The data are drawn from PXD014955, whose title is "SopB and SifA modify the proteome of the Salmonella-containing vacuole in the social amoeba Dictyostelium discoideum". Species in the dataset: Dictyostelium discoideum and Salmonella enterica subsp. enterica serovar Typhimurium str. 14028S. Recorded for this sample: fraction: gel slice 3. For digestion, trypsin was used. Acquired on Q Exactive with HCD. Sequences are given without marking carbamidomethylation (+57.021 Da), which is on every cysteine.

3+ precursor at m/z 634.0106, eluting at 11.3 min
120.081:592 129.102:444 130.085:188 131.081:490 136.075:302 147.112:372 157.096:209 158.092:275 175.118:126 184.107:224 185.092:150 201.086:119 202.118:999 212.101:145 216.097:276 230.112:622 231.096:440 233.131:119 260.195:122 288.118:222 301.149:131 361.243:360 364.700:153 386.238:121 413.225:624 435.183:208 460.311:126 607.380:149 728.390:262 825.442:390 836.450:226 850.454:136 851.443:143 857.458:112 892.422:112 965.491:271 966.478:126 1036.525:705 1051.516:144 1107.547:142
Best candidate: KITSGLQEFAPPSSAPAAK (good, 90%)
Calculated monoisotopic mass: 1899.0102 Da
Mass error: -0.1 ppm
Matched intensity: 28%
Bond coverage: 4 of 18
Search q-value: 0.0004
Protein's organism: Dictyostelium discoideum
Measured neutral mass: 1899.010 Da
Labelled peaks: 413.225 [y(9)++], 120.081 [F immonium], 129.102 [y(1)-H2O], 825.442 [y(9)], 147.112 [y(1)], 728.390 [y(8)], 130.085 [y(1)-NH3], 364.700 [y(8)++], 386.238 [y(4)]